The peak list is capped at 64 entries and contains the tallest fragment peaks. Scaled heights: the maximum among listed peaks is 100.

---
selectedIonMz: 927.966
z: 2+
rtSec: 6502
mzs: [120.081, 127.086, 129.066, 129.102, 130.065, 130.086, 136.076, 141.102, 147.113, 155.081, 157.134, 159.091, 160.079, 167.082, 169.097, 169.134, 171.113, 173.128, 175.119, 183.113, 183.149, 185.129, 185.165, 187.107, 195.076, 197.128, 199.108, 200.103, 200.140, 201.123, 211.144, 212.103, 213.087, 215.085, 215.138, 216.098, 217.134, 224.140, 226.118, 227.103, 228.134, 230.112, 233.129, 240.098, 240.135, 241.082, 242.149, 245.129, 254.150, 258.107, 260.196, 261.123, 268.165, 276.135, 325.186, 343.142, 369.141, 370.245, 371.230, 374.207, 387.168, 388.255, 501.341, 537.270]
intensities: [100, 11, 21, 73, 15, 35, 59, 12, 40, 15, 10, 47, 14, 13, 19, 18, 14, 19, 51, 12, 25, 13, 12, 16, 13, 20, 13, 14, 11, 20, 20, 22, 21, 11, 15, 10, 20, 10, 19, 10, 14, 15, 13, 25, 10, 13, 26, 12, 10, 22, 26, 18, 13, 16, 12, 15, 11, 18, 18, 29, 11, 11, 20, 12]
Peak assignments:
147.113 → y(1) +K
260.196 → y(2) +L
388.255 → y(3) +Q
501.341 → y(4) +L
129.102 → y(1)-H2O
130.086 → y(1)-NH3
370.245 → y(3)-H2O
371.230 → y(3)-NH3
215.085 → b(2)-H2O
343.142 → b(3)-H2O
120.081 → imm(F)
159.091 → imm(W)
Top hit: MTQEQFQQFWLQLK
Conf.: fairly high, 90%
Chemical formula: C86H127N21O23S; Monoisotopic mass: 1853.9134 Da; Backbone bonds with an ion: 4 of 13; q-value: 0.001; Order not shown by the fragments: M1-W10

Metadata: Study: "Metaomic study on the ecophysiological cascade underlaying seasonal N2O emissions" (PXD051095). Long-term metaproteomics, resolved with metagenomes, was combined with ex situ kinetic tests to study the ecophysiology of a nitrous oxide (N2O)-emitting wastewater treatment plant community across seasons. The aim was to find the environmental and operational triggers of nitrification imbalance that lead to N2O emissions. Runs are activated sludge biomass samples collected over time. The sample: organism: wastewater treatment plant microbial community; extract: total protein, tryptic peptides. The enzyme used for digestion was trypsin. How were the spectra acquired? On Q Exactive Plus, using HCD.